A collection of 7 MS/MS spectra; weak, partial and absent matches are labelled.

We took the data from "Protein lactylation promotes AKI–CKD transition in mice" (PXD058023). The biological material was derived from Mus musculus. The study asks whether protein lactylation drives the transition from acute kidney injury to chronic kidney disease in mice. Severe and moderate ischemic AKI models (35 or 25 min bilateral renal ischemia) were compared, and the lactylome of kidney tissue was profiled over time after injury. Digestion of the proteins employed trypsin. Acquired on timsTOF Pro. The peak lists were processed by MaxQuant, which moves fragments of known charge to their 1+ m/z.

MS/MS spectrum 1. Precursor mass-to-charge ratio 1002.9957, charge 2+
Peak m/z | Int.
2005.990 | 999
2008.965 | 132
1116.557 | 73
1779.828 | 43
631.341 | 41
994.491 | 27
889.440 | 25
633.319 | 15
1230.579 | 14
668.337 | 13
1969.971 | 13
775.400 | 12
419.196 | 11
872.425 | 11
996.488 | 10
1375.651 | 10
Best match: LLFEGAGSNPGDK[hydroxyisobutyryl]TLEDR (weak, 40%)
Explained peaks: 419.20 is y3, 631.34 is b6, 633.32 is y5, 775.40 is b8, 872.43 is b9-NH3, 889.44 is b9, 994.49 is prec-NH3 2+, 1116.56 is y9, 1230.58 is y10

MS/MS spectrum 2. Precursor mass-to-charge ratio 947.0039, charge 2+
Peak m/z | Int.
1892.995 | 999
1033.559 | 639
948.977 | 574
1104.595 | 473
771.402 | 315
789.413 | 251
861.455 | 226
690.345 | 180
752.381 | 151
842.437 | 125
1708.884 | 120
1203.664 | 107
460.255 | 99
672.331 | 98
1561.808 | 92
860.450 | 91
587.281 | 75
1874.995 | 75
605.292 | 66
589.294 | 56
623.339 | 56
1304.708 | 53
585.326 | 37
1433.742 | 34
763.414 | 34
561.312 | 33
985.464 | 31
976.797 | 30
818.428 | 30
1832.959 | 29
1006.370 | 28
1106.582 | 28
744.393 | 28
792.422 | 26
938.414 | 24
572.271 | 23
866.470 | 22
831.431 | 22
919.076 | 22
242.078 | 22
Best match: ALFQETVAPAIEK[hydroxyisobutyryl]DFK (strong, 85%)
Mods: hydroxyisobutyrylation on K13 | Theoretical neutral mass: 1891.9931 Da | Source protein: Large ribosomal subunit protein mL41 (Mrpl41, Q9CQN7)
Explained peaks: 460.26 is b4, 572.27 is b5-NH3, 589.29 is b5, 623.34 is y4, 672.33 is b6-H2O, 690.35 is b6, 752.38 is y5, 771.40 is b7-H2O, 789.41 is b7, 842.44 is b8-H2O, 860.45 is b8, 1033.56 is y8, 1104.60 is y9, 1203.66 is y10, 1304.71 is y11, 1433.74 is y12, 1561.81 is y13, 1708.88 is y14, 1893.00 is prec

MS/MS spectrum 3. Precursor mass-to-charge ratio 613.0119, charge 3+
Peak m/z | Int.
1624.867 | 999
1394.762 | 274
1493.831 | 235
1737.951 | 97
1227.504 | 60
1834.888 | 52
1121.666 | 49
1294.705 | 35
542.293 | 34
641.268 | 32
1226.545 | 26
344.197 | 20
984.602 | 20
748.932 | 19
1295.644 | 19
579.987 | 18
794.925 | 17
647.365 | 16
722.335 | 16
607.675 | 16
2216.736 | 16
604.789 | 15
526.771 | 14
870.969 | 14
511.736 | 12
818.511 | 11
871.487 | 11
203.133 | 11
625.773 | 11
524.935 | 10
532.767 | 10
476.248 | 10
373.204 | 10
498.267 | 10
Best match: VIMVTGDHPITAK[Lactyl]AIAK (very weak, 30%)
Explained peaks: 344.20 is b3, 542.29 is y15 3+, 579.99 is y16 3+, 647.37 is y12 2+, 984.60 is y9, 1121.67 is y10, 1394.76 is y13, 1493.83 is y14, 1624.87 is y15, 1737.95 is y16

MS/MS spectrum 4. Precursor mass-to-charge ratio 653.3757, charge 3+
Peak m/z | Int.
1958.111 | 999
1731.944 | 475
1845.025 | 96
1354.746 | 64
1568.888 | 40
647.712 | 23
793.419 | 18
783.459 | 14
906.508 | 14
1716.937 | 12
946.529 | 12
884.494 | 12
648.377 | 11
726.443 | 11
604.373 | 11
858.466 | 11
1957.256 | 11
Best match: ILYK[hydroxyisobutyryl]LDDLVRPYVHK (weak, 40%)
Explained peaks: 604.37 is b4, 647.71 is prec-NH3 3+, 906.51 is b14 2+, 1354.75 is y11, 1568.89 is y12, 1731.94 is y13, 1845.03 is y14, 1958.11 is prec

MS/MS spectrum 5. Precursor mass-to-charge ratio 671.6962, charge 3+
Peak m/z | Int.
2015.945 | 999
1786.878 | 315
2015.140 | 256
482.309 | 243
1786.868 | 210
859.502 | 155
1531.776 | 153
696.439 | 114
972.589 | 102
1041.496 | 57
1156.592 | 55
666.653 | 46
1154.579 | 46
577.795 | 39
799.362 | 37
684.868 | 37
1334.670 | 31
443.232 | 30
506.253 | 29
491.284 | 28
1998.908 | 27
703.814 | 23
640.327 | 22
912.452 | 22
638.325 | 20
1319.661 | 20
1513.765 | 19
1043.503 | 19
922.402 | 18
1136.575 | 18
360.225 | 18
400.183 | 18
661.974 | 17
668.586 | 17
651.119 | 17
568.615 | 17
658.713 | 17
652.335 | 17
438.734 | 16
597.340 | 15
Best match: ALHGEQYLELYK[hydroxyisobutyryl]PLPR (weak, 40%)
Explained peaks: 482.31 is y4, 491.28 is int. LYK[hydroxyisobutyryl], 577.80 is b10 2+, 696.44 is y5, 799.36 is b7, 859.50 is y6, 912.45 is b8, 972.59 is y7, 1041.50 is b9, 1136.58 is b10-H2O, 1154.58 is b10, 1513.77 is b12-H2O, 1531.78 is b12

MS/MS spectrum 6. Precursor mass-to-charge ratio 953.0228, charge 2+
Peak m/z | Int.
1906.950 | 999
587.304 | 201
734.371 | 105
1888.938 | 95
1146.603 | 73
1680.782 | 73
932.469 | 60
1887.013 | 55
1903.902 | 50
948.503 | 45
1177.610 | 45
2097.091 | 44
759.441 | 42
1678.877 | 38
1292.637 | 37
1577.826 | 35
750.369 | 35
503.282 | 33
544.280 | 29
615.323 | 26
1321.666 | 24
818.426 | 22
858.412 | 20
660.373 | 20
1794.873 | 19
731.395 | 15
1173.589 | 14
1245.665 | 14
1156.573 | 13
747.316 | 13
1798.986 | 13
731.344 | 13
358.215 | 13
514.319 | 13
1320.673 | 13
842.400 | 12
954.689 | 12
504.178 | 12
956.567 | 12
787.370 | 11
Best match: ILTFGQVK[hydroxyisobutyryl]NSEVEQVK (weak, 40%)
Explained peaks: 503.28 is y4, 660.37 is b6, 731.40 is y6, 759.44 is b7, 818.43 is y7, 932.47 is y8, 1146.60 is y9, 1245.67 is y10, 1577.83 is y13, 1678.88 is y14

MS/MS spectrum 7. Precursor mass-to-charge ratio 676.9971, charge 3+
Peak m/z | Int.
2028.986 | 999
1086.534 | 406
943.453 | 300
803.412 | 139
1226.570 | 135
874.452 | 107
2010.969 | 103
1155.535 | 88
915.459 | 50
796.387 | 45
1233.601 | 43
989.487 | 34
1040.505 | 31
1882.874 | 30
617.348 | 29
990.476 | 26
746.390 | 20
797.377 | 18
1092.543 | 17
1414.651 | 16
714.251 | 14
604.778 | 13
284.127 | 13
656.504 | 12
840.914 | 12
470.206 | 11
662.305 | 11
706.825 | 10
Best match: DSLHEK[hydroxyisobutyryl]FPDAGEDELLK (strong, 90%)
Mods: hydroxyisobutyrylation on K6 | Theoretical neutral mass: 2027.9688 Da | Source protein: Ras GTPase-activating-like protein IQGAP1 (Iqgap1, Q9JKF1)
Explained peaks: 284.13 is int. PDA, 604.78 is b10-H2O 2+, 617.35 is y5, 706.83 is b12 2+, 746.39 is y6, 796.39 is b6, 803.41 is y7, 874.45 is y8, 915.46 is a7, 943.45 is b7, 989.49 is y9, 1040.51 is b8, 1086.53 is y10, 1155.54 is b9, 1226.57 is b10, 1233.60 is y11, 1882.87 is b16, 2028.99 is prec